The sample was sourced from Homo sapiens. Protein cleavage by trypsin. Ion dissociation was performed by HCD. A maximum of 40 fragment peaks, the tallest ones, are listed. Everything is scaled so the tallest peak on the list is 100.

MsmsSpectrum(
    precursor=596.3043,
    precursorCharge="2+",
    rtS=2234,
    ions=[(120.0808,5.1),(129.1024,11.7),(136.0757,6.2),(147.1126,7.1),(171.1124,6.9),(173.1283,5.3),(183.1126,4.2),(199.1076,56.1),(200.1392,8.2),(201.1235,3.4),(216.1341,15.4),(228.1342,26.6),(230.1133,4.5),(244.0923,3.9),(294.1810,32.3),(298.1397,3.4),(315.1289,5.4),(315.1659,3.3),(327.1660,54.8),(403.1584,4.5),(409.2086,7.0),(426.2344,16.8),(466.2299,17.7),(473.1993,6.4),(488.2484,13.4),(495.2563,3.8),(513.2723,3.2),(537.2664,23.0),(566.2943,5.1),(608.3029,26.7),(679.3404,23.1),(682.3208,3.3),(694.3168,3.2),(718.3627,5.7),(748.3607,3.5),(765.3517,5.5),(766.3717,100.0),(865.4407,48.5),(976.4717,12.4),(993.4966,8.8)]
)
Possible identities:
* [+42.0106]-GVQVSAAAGDFK: 0.99
Molecular formula: C52H82N14O18
Calculated monoisotopic mass: 1190.5932 Da
Bonds covered: 10 of 11
From protein: Zeta-sarcoglycan (SGCZ, Q96LD1)
Protein positions: 209-220
Measured neutral mass: 1190.594 Da
Order not shown by the fragments: G1-V2
Peak assignments: 120.0808: F immonium, 129.1024: y1-H2O, 147.1126: y1, 171.1124: a2, 199.1076: b2, 200.1392: int VQ-CO, 228.1342: int VQ, 230.1133: int SAA, 244.0923: int AGD, 294.1810: y2, 315.1289: int AAGD, 315.1659: int QVS, 327.1660: b3, 409.2086: y3, 426.2344: b4, 466.2299: y4, 488.2484: y10-H2O 2+, 495.2563: b5-H2O, 537.2664: y5, 566.2943: b6-H2O, 608.3029: y6, 679.3404: y7, 748.3607: y8-H2O, 766.3717: y8, 865.4407: y9, 976.4717: y10-NH3, 993.4966: y10